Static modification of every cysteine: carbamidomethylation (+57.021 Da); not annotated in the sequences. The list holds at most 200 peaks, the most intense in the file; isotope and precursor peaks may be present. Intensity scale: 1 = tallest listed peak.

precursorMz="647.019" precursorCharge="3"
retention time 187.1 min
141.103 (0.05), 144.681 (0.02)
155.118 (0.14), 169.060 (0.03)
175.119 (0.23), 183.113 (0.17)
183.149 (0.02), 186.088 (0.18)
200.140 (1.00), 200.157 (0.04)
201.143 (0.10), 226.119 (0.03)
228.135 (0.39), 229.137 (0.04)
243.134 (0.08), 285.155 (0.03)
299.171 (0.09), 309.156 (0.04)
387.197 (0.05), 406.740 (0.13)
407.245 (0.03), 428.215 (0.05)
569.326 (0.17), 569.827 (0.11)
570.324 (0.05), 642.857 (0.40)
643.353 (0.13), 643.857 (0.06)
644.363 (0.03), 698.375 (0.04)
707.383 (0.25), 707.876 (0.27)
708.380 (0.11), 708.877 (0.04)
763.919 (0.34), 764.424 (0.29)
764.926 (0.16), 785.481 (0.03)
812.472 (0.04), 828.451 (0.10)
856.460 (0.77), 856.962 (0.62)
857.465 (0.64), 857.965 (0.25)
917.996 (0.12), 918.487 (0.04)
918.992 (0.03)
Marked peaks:
175.12: y1
186.09: internal-GQ
200.14: a2
201.14: a2 M+1
228.14: b2
229.14: b2 M+1
243.13: internal-LE
285.16: b3
299.17: internal-IGQ
387.20: y3
406.74: y7²⁺
407.25: y7²⁺ M+1
428.22: internal-GQLE
569.33: y10²⁺
569.83: y10²⁺ M+1
570.32: y10²⁺ M+2
642.86: y11²⁺
643.35: y11²⁺ M+1
643.86: y11²⁺ M+2
644.36: y11²⁺ M+3
698.38: y12-H2O²⁺
707.38: y12²⁺
763.92: y13²⁺
764.42: y13²⁺ M+1
764.93: y13²⁺ M+2
812.47: y7
856.46: y15²⁺
856.96: y15²⁺ M+1
857.47: y15²⁺ M+2
857.97: y15²⁺ M+3
Proposed sequence: NIGQLEFPLDAVVRPDR
Confidence: 99%
Chemical formula: C86H139N25O26; Share of listed intensity explained: 84%; Backbone bonds with an ion: 9 of 16; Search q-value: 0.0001; Order not fixed by the main ion series: N1-I2, P8-D10, A11-R14, P15-D16

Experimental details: Experimental condition: organism: Thalassiosira pseudonana; strain: CCMP1335; material: whole cells; treatment: zinc added (no cobalt); time: log phase; medium: EDTA-buffered trace metal seawater medium. Protein cleavage by trypsin. Instrument | Q Exactive.